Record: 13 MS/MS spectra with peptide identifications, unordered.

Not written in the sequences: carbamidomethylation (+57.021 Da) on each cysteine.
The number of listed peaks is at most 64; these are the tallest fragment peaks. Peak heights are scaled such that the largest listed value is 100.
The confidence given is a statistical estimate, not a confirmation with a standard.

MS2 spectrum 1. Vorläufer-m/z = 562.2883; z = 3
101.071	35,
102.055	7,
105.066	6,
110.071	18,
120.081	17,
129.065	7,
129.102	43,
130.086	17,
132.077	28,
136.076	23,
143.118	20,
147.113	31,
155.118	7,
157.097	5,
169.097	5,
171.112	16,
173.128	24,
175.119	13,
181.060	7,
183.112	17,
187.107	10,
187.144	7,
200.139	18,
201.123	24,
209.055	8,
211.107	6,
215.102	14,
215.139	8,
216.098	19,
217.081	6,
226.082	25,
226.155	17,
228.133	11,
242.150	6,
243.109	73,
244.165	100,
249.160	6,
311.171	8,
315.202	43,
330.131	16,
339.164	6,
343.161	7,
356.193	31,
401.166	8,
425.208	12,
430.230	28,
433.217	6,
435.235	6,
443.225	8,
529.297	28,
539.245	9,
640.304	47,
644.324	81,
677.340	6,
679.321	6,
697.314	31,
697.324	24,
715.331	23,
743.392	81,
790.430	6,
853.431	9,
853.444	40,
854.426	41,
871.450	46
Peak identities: y1 +K at 147.113, y2 +P at 244.165, y3 +A at 315.202, y4 +D at 430.230, y5 +V at 529.297, y6 +D at 644.324, y7 +V at 743.392, y8 +Q at 871.450, b2 +NQ at 243.109, b3 +I at 356.193, b4 +S at 443.225, b7 +QSG at 715.331, y1-H2O at 129.102, y1-NH3 at 130.086, y2-H2O at 226.155, y8-H2O at 853.444, y8-NH3 at 854.426, b2-NH3 at 226.082, b3-NH3 at 339.164, b6-H2O at 640.304, b7-H2O at 697.324, GV internal at 157.097, AP internal at 169.097, IS-CO internal at 173.128, IS-H2O internal at 183.112, VD-CO internal at 187.107, VQ-CO internal at 200.139, IS internal at 201.123, VD internal at 215.102, SQ internal at 216.098, VQ internal at 228.133, QI internal at 242.150, DVD internal at 330.131, QVD internal at 343.161, DVDA internal at 401.166, imm. Q at 101.071
Proposed peptide: NQISQSGVQVDVDAPK
Match confidence: very high
Matched intensity: 77%
Precursor neutral mass: 1683.843 Da

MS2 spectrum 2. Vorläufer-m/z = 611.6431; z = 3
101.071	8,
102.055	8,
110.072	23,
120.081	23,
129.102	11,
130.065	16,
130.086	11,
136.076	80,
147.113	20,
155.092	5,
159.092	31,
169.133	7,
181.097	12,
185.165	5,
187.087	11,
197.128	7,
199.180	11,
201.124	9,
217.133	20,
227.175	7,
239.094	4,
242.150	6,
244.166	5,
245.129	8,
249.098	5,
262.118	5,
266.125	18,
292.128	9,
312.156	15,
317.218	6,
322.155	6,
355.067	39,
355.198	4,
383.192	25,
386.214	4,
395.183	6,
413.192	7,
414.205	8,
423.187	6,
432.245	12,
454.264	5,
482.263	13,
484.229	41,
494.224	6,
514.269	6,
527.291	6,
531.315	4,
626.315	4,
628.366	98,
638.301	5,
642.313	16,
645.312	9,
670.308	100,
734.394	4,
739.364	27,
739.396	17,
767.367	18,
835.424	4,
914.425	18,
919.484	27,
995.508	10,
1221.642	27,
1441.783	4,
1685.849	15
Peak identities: y1 +K at 147.113, y3 +AV at 317.218, y4 +D at 432.245, y5 +V at 531.315, y6 +P at 628.366, y8 +YQ at 919.484, b2 +HQ at 266.125, b3 +F at 413.192, b4 +A at 484.229, b5 +W at 670.308, b6 +P at 767.367, b7 +F at 914.425, y1-H2O at 129.102, y1-NH3 at 130.086, y7-NH3 at 739.396, b2-NH3 at 249.098, b3-H2O at 395.183, a5 at 642.313, a6 at 739.364, PV-CO internal at 169.133, PV internal at 197.128, PF-CO internal at 217.133, PF internal at 245.129, YQ internal at 292.128, PVD internal at 312.156, PVDA internal at 383.192, PVDAV internal at 482.263, imm. Q at 101.071, imm. H at 110.072, imm. F at 120.081, imm. Y at 136.076, imm. W at 159.092
Proposed peptide: HQFAWPFYQPVDAVK
Match confidence: very high
Matched intensity: 73%
Precursor neutral mass: 1831.907 Da

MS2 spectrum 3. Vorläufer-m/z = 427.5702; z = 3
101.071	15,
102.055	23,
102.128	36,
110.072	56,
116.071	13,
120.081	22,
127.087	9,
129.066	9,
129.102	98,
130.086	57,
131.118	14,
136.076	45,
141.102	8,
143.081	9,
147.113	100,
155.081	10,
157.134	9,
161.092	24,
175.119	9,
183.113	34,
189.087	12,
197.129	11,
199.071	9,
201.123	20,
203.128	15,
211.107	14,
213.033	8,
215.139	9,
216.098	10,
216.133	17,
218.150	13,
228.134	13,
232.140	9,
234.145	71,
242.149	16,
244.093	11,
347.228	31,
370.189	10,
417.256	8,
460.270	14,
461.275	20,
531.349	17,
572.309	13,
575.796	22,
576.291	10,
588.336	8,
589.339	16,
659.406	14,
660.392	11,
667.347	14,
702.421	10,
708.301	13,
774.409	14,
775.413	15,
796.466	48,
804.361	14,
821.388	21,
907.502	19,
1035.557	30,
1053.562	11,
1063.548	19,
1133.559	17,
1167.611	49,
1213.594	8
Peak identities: y1 +K at 147.113, y2 +S at 234.145, y3 +L at 347.228, y5 +AI at 531.349, y6 +Q at 659.406, y7 +H at 796.466, y9 +EQ at 1053.562, y10 +N at 1167.611, b2 +LN at 228.134, b7 at 821.388, y1-H2O at 129.102, y1-NH3 at 130.086, y2-H2O at 216.133, y8-NH3 at 907.502, y9-H2O at 1035.557, y10-NH3 2+ at 575.796, b2-NH3 at 211.107, b7-NH3 at 804.361, LS-H2O internal at 183.113, LS internal at 201.123, NE-CO internal at 216.098, NE internal at 244.093, imm. Q at 101.071, imm. E at 102.055, imm. H at 110.072
Proposed peptide: LNEQHQAILSK
Match confidence: very high
Matched intensity: 60%
Precursor neutral mass: 1279.689 Da

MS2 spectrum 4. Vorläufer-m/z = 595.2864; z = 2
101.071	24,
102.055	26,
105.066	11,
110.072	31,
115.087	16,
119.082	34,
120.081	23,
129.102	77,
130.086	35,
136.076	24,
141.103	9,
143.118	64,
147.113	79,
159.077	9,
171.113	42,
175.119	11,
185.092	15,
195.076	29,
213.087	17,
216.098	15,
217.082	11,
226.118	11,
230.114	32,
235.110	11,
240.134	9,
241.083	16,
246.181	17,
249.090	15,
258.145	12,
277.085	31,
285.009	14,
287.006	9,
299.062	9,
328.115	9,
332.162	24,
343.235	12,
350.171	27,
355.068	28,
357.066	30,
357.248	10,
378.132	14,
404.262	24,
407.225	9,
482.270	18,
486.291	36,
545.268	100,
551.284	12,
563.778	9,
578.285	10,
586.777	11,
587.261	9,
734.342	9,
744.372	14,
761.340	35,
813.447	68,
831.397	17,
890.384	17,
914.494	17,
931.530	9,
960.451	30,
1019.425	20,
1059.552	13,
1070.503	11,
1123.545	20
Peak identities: y1 +K at 147.113, y4 +PLE at 486.291, y6 +EE at 744.372, y7 +S at 831.397, y8 +E at 960.451, b2 +TQ at 230.114, y1-H2O at 129.102, y1-NH3 at 130.086, y2-H2O at 258.145, y9-H2O at 1070.503, b2-NH3 at 213.087, imm. Q at 101.071, imm. E at 102.055
Proposed peptide: TQESEEPLEK
Match confidence: high
Matched intensity: 28%
Precursor neutral mass: 1188.558 Da

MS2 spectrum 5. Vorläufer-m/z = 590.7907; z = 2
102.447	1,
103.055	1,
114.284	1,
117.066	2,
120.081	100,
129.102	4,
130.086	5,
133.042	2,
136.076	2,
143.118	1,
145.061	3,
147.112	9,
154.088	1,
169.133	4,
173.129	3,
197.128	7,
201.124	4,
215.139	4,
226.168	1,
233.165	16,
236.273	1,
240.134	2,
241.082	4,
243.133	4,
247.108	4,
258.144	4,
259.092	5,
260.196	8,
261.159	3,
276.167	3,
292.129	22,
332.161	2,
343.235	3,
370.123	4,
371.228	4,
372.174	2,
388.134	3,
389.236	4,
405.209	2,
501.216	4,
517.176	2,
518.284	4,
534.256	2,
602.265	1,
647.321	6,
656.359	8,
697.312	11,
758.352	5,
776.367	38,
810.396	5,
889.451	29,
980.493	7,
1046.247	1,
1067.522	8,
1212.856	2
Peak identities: y1 +K at 147.112, y2 +L at 260.196, y3 +E at 389.236, y4 +E at 518.284, y5 +E at 647.321, y6 +E at 776.367, y7 +I at 889.451, b2 +SG at 145.061, b3 +F at 292.129, b4 +I at 405.209, b5 +E at 534.256, y1-H2O at 129.102, y1-NH3 at 130.086, y3-H2O at 371.228, y6-H2O at 758.352, a2 at 117.066, IE-CO internal at 215.139, FI-CO internal at 233.165, EE-H2O internal at 241.082, IE internal at 243.133, EE internal at 259.092, FI internal at 261.159, EEE-H2O internal at 370.123, IEE internal at 372.174, EEE internal at 388.134, IEEE internal at 501.216, EEEE internal at 517.176, imm. F at 120.081
Proposed peptide: SGFIEEEELK
Match confidence: very high
Matched intensity: 77%
Precursor neutral mass: 1179.567 Da

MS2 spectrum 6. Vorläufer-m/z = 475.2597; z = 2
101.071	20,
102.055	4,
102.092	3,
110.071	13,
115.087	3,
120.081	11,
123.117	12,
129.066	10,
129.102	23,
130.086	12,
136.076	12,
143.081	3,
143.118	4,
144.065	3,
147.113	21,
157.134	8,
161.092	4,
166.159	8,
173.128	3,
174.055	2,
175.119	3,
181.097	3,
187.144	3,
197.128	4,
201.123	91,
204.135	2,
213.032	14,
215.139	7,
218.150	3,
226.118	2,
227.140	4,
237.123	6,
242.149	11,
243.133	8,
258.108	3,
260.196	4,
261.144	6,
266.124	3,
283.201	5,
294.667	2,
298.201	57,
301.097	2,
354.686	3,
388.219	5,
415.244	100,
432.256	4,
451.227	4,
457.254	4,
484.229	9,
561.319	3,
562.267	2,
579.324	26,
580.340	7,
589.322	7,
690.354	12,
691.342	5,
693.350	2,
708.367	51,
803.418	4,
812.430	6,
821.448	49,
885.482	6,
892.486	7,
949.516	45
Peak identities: y1 +K at 147.113, y3 +RE at 432.256, y4 +F at 579.324, y5 +E at 708.367, y5 2+ at 354.686, y6 +L at 821.448, y7 +A at 892.486, b2 +GA at 129.066, b3 +L at 242.149, y1-H2O at 129.102, y1-NH3 at 130.086, y4-H2O at 561.319, y5-H2O at 690.354, y5-NH3 at 691.342, a2 at 101.071, imm. E at 102.055, imm. F at 120.081
Proposed peptide: GALEFREK
Match confidence: very high
Matched intensity: 35%
Precursor neutral mass: 948.505 Da

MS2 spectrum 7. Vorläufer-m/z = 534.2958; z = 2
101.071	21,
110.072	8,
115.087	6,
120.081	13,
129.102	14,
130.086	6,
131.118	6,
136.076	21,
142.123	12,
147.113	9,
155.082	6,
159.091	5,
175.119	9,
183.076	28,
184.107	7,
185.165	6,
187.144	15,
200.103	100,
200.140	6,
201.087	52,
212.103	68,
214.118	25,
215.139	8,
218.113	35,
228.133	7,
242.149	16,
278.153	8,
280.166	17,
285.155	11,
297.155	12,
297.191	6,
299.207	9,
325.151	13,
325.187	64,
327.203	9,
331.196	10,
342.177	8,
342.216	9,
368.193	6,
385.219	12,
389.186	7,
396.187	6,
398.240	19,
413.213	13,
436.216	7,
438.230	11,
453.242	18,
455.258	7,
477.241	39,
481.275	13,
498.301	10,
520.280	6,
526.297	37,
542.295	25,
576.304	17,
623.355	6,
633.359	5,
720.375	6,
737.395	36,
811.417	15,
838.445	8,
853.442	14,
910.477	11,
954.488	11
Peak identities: y1 +K at 147.113, y2 +M at 278.153, y4 +IE at 520.280, y5 +L at 633.359, y7 +GY at 853.442, y8 +T at 954.488, b2 +IT at 215.139, y1-H2O at 129.102, y1-NH3 at 130.086, y3-H2O at 389.186, a2 at 187.144, imm. Y at 136.076
Proposed peptide: ITGYLIEMK
Match confidence: high
Matched intensity: 12%
Precursor neutral mass: 1066.577 Da

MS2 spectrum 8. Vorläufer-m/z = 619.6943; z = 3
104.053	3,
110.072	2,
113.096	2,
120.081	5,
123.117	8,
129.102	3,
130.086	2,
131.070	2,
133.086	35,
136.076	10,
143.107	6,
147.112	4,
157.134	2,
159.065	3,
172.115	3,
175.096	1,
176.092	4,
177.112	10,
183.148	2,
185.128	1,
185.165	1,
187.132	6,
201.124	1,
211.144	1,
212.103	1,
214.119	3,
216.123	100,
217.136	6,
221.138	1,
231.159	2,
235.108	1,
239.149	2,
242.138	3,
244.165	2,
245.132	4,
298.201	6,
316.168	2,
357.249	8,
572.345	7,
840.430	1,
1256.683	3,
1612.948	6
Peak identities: y1 +K at 147.112, y3 +PL at 357.249, y14 at 1612.948, b2 +ML at 245.132, b3 +A at 316.168, y1-H2O at 129.102, y1-NH3 at 130.086, a2 at 217.136, imm. M at 104.053, imm. Y at 136.076
Proposed peptide: MLAISYDIRNPIIPLK
Match confidence: high
Matched intensity: 17%
Precursor neutral mass: 1856.061 Da

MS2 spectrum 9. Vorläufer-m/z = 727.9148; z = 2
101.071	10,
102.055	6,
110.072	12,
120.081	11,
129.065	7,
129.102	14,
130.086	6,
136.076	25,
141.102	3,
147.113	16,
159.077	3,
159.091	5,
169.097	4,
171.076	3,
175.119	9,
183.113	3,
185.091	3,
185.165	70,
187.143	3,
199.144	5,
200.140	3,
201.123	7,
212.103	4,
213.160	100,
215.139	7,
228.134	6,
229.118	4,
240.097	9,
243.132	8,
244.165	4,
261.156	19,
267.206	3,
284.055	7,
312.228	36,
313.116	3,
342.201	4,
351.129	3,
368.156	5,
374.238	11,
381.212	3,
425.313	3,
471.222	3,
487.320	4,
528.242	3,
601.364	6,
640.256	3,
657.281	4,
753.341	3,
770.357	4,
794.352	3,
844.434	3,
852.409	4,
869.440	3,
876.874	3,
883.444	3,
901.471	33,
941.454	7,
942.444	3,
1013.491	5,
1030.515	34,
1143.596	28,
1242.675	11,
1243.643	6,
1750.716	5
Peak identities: y1 +K at 147.113, y2 +N at 261.156, y3 +I at 374.238, y4 +I at 487.320, y5 +N at 601.364, y8 +GNE at 901.471, y9 +E at 1030.515, y10 +L at 1143.596, y11 +V at 1242.675, b2 +LV at 213.160, b3 +V at 312.228, b4 +L at 425.313, y1-H2O at 129.102, y1-NH3 at 130.086, y9-NH3 at 1013.491, a2 at 185.165, VV internal at 199.144, NI-CO internal at 200.140, LE-CO internal at 215.139, NI internal at 228.134, LE internal at 243.132, VLE internal at 342.201, NENI internal at 471.222, imm. E at 102.055
Proposed peptide: LVVLEGNENIINK
Match confidence: very high
Matched intensity: 68%
Precursor neutral mass: 1453.815 Da

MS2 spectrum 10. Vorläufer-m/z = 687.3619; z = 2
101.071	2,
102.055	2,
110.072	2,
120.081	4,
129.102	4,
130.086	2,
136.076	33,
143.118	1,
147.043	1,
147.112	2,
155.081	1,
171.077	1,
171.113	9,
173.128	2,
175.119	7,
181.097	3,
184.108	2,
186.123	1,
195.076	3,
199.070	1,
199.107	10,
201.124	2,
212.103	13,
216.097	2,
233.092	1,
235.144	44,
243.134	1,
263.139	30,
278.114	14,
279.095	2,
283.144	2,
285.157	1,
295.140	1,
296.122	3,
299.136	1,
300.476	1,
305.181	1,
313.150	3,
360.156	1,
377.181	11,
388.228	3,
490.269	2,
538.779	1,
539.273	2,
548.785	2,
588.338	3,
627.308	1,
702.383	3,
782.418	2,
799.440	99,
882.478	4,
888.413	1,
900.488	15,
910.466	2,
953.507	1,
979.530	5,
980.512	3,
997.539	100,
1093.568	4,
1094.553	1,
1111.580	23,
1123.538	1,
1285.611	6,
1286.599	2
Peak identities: y1 +R at 175.119, y3 +NV at 388.228, y5 +SL at 588.338, y6 +N at 702.383, y7 +P at 799.440, y8 +T at 900.488, y9 +P at 997.539, y10 +N at 1111.580, b2 +VY at 263.139, b3 +N at 377.181, y7-NH3 at 782.418, y8-H2O at 882.478, y9-H2O at 979.530, y9-NH3 at 980.512, y9-H2O 2+ at 490.269, y10-H2O at 1093.568, y10-NH3 at 1094.553, b3-NH3 at 360.156, a2 at 235.144, PT-CO internal at 171.113, SL-CO internal at 173.128, PT-H2O internal at 181.097, NP-CO internal at 184.108, PT internal at 199.107, SL internal at 201.124, NP internal at 212.103, YN internal at 278.114, NPT-H2O internal at 295.140, PNS internal at 299.136, NPT internal at 313.150, imm. Y at 136.076
Proposed peptide: VYNPTPNSLNVR
Match confidence: very high
Matched intensity: 88%
Precursor neutral mass: 1372.709 Da

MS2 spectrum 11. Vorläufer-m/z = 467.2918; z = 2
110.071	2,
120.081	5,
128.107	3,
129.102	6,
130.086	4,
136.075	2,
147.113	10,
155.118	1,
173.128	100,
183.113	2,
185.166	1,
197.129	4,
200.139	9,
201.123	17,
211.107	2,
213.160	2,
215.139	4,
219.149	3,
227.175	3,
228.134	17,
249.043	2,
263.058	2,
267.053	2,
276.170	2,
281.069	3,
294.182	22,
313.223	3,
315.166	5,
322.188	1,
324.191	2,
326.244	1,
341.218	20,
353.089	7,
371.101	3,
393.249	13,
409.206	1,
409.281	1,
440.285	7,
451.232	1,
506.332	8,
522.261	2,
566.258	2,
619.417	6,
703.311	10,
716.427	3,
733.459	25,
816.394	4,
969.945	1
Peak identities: y1 +K at 147.113, y2 +F at 294.182, y3 +V at 393.249, y4 +I at 506.332, y5 +L at 619.417, y6 +N at 733.459, b2 +SL at 201.123, b3 +N at 315.166, y1-H2O at 129.102, y1-NH3 at 130.086, y2-H2O at 276.170, y6-NH3 at 716.427, b2-H2O at 183.113, a2 at 173.128, IV-CO internal at 185.166, LN-CO internal at 200.139, IV internal at 213.160, LI internal at 227.175, LN internal at 228.134, LIV internal at 326.244, LNL internal at 341.218, NLIV internal at 440.285, imm. F at 120.081
Proposed peptide: SLNLIVFK
Match confidence: very high
Matched intensity: 81%
Precursor neutral mass: 932.569 Da

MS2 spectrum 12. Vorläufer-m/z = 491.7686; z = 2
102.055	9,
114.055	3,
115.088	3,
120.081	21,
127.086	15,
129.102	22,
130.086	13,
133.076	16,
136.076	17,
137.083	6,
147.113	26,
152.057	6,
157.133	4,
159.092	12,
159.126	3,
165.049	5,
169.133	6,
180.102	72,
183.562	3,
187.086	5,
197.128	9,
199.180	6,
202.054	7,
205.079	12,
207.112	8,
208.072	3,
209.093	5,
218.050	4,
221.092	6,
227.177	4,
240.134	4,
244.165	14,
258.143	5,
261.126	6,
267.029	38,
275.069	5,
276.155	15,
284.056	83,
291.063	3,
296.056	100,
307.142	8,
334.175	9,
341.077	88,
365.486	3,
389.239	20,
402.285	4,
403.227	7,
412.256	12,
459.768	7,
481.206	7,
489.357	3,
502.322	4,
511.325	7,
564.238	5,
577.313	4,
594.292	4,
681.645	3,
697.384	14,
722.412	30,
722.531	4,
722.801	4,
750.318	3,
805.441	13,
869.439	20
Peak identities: y1 +K at 147.113, y2 +E at 276.155, y3 +L at 389.239, y4 +I at 502.322, y6 +GY at 722.412, y7 +M(+15.99) at 869.439, b2 +IM(+15.99) at 261.126, b4 +GY at 481.206, b5 +I at 594.292, y1-H2O at 129.102, y1-NH3 at 130.086, y2-H2O at 258.143, y7-CH4SO at 805.441, b2-CH4SO at 197.128, p-CH4SO 2+ at 459.768, imm. E at 102.055, imm. Y at 136.076
Proposed peptide: IM(+15.99)GYILEK
Match confidence: very high
Matched intensity: 26%
Precursor neutral mass: 981.523 Da

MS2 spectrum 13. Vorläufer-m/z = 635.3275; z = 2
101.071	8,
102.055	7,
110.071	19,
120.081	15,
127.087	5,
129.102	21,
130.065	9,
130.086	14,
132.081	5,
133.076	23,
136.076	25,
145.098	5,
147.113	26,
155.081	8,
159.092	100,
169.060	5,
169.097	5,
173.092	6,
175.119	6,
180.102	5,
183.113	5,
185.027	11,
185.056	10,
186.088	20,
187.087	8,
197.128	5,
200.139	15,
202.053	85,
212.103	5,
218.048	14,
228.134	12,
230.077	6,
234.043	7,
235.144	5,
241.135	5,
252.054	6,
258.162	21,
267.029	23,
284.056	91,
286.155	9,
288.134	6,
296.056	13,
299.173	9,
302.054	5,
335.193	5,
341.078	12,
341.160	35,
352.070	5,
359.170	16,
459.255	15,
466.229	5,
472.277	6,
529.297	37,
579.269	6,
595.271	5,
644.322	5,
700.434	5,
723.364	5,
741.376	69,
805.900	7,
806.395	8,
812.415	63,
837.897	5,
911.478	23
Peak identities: y1 +K at 147.113, y4 +PVE at 472.277, y5 +G at 529.297, y6 +D at 644.322, y7 +P at 741.376, y8 +A at 812.415, y9 +V at 911.478, b2 +AT at 173.092, b3 +W at 359.170, y1-H2O at 129.102, y1-NH3 at 130.086, y7-H2O at 723.364, b2-H2O at 155.081, b3-H2O at 341.160, a2 at 145.098, PDGPV internal at 466.229, PDGPVE internal at 595.271, imm. E at 102.055, imm. W at 159.092
Proposed peptide: ATWVAPDGPVEK
Match confidence: very high
Matched intensity: 43%
Precursor neutral mass: 1268.640 Da

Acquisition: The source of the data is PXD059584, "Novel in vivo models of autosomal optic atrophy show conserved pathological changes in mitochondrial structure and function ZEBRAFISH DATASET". This one is from Danio rerio. Protease: trypsin. Source instrument: Q Exactive. Fragment m/z values are singly charged equivalents where a charge could be assigned, and as recorded otherwise.